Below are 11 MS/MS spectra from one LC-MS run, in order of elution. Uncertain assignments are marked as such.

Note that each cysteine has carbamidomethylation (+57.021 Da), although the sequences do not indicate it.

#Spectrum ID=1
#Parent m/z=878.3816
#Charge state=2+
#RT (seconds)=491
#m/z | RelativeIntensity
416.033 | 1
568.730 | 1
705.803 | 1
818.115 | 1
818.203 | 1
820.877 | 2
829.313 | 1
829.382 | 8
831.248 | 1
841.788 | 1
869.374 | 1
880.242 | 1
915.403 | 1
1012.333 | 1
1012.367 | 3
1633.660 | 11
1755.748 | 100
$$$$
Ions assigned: 705.80 (b14-H3PO4^2); 829.38 (prec-H3PO4^2); 869.37 (prec-H2O^2); 1755.75 (prec)
Putative peptide: KPEEDSSSNQS(ph)PAATK, probability 35%; alternatively KPEEDSSS(ph)NQSPAATK, probability 10%; alternatively KPEEDS(ph)SSNQSPAATK, probability 5%; alternatively KPEEDSS(ph)SNQSPAATK, probability 5%

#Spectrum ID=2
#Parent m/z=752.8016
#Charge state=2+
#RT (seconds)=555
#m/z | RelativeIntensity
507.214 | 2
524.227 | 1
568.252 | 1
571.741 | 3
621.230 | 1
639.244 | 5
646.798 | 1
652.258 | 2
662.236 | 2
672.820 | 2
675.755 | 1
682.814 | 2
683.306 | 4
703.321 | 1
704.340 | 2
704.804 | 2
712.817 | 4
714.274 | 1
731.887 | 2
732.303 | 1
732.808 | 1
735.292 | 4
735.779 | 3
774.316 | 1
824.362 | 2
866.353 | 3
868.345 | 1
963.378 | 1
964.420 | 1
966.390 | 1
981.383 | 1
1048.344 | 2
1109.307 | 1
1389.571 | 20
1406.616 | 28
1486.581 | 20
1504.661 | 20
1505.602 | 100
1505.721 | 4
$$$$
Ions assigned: 866.35 (y5); 981.38 (y6); 1389.57 (y9); 524.23 (b4); 639.24 (b5); 963.38 (y6-H2O); 621.23 (b5-H2O)
Putative peptide: DRHDDY(ph)YRER, probability 50%; alternatively DRHDDYY(ph)RER, probability 35%
Source protein: Cleavage and polyadenylation specificity factor subunit 6 (CPSF6, Q16630)

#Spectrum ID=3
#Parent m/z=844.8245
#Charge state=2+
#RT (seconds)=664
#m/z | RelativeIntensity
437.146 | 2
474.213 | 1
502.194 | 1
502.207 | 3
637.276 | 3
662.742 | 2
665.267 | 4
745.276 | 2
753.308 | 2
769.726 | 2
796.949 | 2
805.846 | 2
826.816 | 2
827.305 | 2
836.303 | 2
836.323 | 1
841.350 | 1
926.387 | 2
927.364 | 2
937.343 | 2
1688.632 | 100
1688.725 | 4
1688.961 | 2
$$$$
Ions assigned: 937.34 (y8); 662.74 (y11^2); 502.21 (b5); 665.27 (b6); 753.31 (y7-NH3); 926.39 (y9-H3PO4); 474.21 (a5); 637.28 (a6); 836.30 (prec-NH3^2); 1688.63 (prec)
Putative peptide: YGGSHYSS(ph)SGYSNSR, probability 25%; alternatively YGGSHYSSSGYS(ph)NSR, probability 25%; alternatively YGGSHYSSSGYSNS(ph)R, probability 20%; alternatively YGGSHYSSS(ph)GYSNSR, probability 15%
Source protein: Serine/arginine-rich splicing factor 8 (SRSF8, Q9BRL6)

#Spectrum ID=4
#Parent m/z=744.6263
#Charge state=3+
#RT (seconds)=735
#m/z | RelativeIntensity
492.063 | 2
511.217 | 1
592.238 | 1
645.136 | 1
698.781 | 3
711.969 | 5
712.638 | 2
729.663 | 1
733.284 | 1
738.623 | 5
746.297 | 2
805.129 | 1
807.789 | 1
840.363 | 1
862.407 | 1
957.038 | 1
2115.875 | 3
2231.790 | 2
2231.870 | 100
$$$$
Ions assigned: 711.97 (prec-H3PO4^3); 738.62 (prec-H2O^3); 2231.87 (prec)
Putative peptide: RRGDSESEEDEQDS(ph)EEVR, probability 35%; alternatively RRGDSES(ph)EEDEQDSEEVR, probability 10%; alternatively RRGDS(ph)ESEEDEQDSEEVR, probability 10%

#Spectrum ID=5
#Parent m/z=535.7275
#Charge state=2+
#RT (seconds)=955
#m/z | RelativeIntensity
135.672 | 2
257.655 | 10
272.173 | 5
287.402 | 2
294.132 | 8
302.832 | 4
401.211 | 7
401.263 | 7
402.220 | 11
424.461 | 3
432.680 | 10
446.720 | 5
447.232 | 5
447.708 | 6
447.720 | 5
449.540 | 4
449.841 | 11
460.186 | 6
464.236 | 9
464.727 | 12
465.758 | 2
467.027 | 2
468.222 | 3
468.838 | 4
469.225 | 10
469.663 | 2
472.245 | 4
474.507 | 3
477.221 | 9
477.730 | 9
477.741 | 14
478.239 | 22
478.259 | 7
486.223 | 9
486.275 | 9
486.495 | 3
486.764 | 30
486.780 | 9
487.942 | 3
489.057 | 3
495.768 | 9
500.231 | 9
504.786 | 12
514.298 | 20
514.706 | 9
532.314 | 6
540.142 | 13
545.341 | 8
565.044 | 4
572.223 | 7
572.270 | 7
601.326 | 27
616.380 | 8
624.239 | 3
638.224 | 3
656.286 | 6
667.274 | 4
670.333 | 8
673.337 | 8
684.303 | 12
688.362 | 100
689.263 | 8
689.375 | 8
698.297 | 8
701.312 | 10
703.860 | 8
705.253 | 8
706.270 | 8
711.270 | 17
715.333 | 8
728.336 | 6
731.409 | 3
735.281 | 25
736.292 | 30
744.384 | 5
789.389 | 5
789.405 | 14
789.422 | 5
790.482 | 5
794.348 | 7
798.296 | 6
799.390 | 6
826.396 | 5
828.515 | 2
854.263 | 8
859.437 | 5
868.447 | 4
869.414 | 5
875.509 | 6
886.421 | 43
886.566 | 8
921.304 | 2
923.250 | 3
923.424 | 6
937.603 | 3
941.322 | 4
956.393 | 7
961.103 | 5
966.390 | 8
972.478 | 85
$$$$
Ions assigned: 272.17 (y2); 401.21 (y3); 514.30 (y4); 257.66 (y4^2); 601.33 (y5); 688.36 (y6); 789.41 (y7); 956.39 (y8); 540.14 (b5-NH3); 572.27 (b6-H3PO4); 701.31 (b7-H3PO4)
Putative peptide: NS(ph)TSSIEPR, probability 99%
Molecular formula: C39H68N13O20P
Precursor error: -3.4 ppm
Intensity explained: 22%

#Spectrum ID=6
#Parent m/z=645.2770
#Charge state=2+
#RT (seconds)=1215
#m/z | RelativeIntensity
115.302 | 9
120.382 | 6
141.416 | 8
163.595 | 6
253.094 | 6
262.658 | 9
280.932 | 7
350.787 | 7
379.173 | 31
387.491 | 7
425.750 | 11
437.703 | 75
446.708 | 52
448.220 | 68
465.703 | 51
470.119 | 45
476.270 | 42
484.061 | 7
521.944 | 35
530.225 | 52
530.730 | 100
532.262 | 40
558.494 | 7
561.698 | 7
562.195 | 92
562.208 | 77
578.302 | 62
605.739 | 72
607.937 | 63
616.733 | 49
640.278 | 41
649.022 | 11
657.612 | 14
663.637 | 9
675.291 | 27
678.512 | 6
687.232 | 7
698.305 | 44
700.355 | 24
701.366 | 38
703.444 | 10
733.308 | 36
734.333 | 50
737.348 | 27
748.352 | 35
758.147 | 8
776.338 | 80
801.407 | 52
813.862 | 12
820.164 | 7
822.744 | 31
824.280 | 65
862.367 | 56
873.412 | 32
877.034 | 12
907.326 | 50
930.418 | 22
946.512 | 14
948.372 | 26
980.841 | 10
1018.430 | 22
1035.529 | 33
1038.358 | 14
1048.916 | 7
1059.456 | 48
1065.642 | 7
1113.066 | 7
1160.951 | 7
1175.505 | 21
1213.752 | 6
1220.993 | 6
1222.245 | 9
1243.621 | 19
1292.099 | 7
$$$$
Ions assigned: 562.21 (y4); 675.29 (y5); 776.34 (y6); 930.42 (y8); 465.70 (y8^2); 1059.46 (y9); 530.23 (y9^2)
Putative peptide: TEEGPTLSY(ph)GR, probability 95%
Molecular formula: C51H81N14O23P
Precursor error: +4.5 ppm
Intensity explained: 16%
Source protein: Matrin-3 (MATR3, P43243)

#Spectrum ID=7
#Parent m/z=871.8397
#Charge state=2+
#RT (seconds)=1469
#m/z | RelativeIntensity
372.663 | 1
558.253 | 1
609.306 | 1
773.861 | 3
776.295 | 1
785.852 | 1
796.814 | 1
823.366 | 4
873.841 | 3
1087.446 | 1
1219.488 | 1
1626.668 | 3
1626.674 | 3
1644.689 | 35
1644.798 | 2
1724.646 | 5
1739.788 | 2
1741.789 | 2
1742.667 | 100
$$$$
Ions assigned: 609.31 (y5); 776.30 (y6); 558.25 (b5); 1087.45 (y9-H3PO4); 1742.67 (prec)
Putative peptide: GKNEES(ph)LES(ph)TEGFR, probability 55%

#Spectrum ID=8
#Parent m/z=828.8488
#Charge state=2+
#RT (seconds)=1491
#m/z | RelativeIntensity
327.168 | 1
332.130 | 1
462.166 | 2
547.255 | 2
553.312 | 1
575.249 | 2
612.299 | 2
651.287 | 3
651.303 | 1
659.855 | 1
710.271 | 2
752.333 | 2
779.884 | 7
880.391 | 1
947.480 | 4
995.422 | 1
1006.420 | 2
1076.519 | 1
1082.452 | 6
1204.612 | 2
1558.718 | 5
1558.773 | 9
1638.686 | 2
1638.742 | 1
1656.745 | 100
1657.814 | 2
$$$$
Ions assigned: 651.29 (y5); 752.33 (y6); 880.39 (y7); 995.42 (y8); 1082.45 (y9); 462.17 (b4); 575.25 (b5); 1006.42 (b9); 553.31 (y5-H3PO4); 547.26 (a5)
Putative peptide: TDNMLSDQTPT(ph)PTR, probability 70%; alternatively TDNMLSDQTPTPT(ph)R, probability 15%
Source protein: Cyclic AMP-responsive element-binding protein 5 (CREB5, Q02930)

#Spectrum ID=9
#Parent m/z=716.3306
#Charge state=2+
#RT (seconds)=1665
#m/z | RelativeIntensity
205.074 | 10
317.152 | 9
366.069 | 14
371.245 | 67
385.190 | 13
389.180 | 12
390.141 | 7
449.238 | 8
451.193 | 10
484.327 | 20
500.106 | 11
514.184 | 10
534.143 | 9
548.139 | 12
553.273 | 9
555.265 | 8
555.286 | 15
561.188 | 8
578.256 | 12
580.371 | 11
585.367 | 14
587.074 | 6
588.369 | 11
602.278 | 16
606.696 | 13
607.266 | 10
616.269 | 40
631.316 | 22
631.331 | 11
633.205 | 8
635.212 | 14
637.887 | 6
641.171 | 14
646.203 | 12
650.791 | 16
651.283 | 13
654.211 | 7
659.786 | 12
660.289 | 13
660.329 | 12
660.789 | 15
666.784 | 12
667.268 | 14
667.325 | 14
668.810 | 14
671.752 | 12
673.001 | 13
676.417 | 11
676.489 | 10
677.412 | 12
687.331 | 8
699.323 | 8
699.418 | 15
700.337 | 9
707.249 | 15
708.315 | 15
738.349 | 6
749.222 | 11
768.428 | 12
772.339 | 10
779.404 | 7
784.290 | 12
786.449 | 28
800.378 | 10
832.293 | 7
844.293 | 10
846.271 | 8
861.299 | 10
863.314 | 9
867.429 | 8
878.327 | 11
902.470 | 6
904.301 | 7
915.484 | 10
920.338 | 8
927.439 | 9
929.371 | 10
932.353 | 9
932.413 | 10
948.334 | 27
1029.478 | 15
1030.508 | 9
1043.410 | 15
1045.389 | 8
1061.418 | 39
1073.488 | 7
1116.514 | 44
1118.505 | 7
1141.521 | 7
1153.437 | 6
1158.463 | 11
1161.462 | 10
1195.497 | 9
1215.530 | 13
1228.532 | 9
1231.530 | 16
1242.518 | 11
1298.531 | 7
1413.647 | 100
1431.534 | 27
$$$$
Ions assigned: 371.25 (y3); 484.33 (y4); 585.37 (y5); 699.42 (y6); 786.45 (y7); 1029.48 (y8); 1116.51 (y9); 1231.53 (y10); 616.27 (y10^2); 659.79 (y11^2); 646.20 (b5); 948.33 (b8); 1061.42 (b9); 1158.46 (b10); 768.43 (y7-H2O); 607.27 (y10-H2O^2); 650.79 (y11-H2O^2); 651.28 (y11-NH3^2); 1043.41 (b9-H2O); 920.34 (a8); 660.29 (y11^2 iso1); 660.79 (y11^2 iso2)
Putative peptide: LSDSY(ph)SNTLPVR, probability 99%
Molecular formula: C58H95N16O24P
Precursor error: +1.7 ppm
Intensity explained: 34%
Source protein: BAR/IMD domain-containing adapter protein 2 (BAIAP2, Q9UQB8)

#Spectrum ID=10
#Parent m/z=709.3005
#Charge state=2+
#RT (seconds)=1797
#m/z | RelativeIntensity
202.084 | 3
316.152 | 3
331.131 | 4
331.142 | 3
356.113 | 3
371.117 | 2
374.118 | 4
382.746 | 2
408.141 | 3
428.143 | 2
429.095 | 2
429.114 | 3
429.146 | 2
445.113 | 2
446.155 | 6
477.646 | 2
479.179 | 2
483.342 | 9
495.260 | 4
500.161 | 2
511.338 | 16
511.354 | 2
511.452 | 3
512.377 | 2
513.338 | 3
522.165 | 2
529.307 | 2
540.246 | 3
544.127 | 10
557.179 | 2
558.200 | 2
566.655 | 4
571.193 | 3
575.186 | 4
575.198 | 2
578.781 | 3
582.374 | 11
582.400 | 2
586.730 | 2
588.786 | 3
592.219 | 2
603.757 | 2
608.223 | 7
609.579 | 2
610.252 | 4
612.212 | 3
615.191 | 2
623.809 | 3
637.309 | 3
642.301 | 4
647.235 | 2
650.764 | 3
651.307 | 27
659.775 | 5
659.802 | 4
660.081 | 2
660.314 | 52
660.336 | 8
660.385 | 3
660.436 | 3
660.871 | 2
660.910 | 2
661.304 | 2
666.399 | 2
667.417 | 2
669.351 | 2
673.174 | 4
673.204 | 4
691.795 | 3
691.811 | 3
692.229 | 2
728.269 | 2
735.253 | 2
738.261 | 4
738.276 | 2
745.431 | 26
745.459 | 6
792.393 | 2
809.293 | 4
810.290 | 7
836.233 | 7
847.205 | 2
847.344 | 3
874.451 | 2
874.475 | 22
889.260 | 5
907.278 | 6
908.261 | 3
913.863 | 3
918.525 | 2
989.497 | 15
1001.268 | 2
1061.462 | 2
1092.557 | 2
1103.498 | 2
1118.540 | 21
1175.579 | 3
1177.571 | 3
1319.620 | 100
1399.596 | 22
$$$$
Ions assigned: 429.10 (y4); 544.13 (y5); 673.17 (y6); 836.23 (y7); 907.28 (y8); 511.34 (b5); 582.37 (b6); 745.43 (b7); 874.48 (b8); 989.50 (b9); 495.26 (b9^2); 1118.54 (b10); 1175.58 (b11); 202.08 (y3-H3PO4); 331.13 (y4-H3PO4); 446.16 (y5-H3PO4); 575.20 (y6-H3PO4); 738.26 (y7-H3PO4); 809.29 (y8-H3PO4); 889.26 (y8-H2O); 483.34 (a5); 660.31 (prec-H3PO4^2); 374.12 (int. EDE); 408.14 (int. YED); 479.18 (int. AYED)
Putative peptide: RGIAIAYEDEGS(ph)G, probability 99%
Molecular formula: C56H89N16O25P
Precursor error: -4.1 ppm
Intensity explained: 41%
Source protein: 2-(3-amino-3-carboxypropyl)histidine synthase subunit 2 (DPH2, Q9BQC3)

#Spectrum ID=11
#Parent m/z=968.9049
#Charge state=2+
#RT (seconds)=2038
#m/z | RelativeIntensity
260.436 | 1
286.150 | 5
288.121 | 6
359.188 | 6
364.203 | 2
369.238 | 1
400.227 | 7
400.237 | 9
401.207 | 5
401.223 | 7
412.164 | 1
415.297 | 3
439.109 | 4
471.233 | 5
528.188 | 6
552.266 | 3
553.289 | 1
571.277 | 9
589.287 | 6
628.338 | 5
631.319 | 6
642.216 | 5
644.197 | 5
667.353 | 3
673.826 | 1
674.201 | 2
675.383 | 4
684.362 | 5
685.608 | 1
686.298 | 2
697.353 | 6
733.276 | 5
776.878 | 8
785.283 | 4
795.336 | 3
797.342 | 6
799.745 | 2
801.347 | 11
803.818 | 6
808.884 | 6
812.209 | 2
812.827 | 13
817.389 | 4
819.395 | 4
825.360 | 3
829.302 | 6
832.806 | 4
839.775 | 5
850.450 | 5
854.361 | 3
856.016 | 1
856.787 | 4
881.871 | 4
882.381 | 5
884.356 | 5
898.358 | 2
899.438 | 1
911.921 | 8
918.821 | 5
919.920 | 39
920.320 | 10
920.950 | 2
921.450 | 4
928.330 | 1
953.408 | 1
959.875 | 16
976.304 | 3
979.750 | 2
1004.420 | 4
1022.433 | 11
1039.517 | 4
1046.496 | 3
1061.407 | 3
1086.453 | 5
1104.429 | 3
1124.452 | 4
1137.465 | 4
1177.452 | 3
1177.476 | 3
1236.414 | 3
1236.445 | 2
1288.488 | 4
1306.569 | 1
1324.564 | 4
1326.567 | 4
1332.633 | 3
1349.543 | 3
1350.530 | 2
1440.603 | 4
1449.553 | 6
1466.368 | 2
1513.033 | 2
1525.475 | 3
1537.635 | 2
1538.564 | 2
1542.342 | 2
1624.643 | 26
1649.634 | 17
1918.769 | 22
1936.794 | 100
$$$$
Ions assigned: 400.23 (y3); 628.34 (y5); 795.34 (y6); 953.41 (y8); 1449.55 (y12); 1649.63 (y14); 881.87 (y15^2); 359.19 (b4); 589.29 (b6); 817.39 (b8); 286.15 (y2-NH3); 697.35 (y6-H3PO4); 1022.43 (y9-H3PO4); 1137.47 (y10-H3PO4); 571.28 (b6-H2O); 684.36 (b7-H2O); 1124.45 (b11-H2O); 1324.56 (b13-H3PO4); 919.92 (prec-H3PO4^2); 959.88 (prec-H2O^2); 1936.79 (prec)
Putative peptide: SSLAETLDS(ph)TGS(ph)LDPQR, probability 95%
Molecular formula: C72H123N21O37P2
Precursor error: +4.6 ppm
Intensity explained: 43%
Source protein: Solute carrier family 23 member 2 (SLC23A2, Q9UGH3)

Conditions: The sample under study is from Homo sapiens. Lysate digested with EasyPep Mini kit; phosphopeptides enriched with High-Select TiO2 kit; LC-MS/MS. Recorded for this sample: strain: HEK293T; material: cell lysate; extract: TiO2 phosphopeptide enrichment. The proteins were cleaved with trypsin.